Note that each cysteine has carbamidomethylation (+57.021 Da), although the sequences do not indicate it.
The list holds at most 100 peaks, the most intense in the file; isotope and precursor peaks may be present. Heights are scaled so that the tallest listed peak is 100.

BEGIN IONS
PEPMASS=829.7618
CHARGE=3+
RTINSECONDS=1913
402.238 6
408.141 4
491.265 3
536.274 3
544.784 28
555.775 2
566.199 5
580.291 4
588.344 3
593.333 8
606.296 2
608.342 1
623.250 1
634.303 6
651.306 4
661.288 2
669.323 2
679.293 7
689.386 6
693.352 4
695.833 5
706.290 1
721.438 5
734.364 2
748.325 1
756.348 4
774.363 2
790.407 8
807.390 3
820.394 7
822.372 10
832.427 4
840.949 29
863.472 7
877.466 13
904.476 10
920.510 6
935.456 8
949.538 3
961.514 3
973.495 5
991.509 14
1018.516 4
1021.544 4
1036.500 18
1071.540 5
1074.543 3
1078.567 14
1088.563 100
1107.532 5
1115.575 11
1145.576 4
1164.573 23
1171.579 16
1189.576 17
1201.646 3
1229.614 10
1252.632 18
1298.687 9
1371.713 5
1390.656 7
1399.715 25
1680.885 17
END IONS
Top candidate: ASYEDLKPPTSPIPNSTTSVSPAK, probability 0.90
Molecular formula: C109H175N27O39
Share of listed intensity explained: 55%
Cleavages seen: 9 of 23
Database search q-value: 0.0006
Termini: one end was not made by the enzyme
Ion assignments: 402.238 (y4); 408.141 (int(YED)); 536.274 (y11-NH3(2+)); 544.784 (y11(2+)); 593.333 (int(PPTSPI)); 661.288 (b6-H2O); 679.293 (b6); 689.386 (y7); 807.390 (b7); 832.427 (y17-NH3(2+)); 840.949 (y17(2+)); 877.466 (y9); 973.495 (y10-H2O); 991.509 (y10); 1071.540 (y11-NH3); 1088.563 (y11); 1189.576 (b11); 1201.646 (y12); 1298.687 (y13); 1371.713 (a13); 1399.715 (b13); 1680.885 (y17)

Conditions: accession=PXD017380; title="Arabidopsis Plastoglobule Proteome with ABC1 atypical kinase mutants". Sampled organism(s): Arabidopsis thaliana. Sample conditions: strain: Col-0; time: 2.5 weeks growth; medium: soil, 16 hour photoperiod. The protease used was trypsin. Measurements were performed with Q Exactive as the instrument.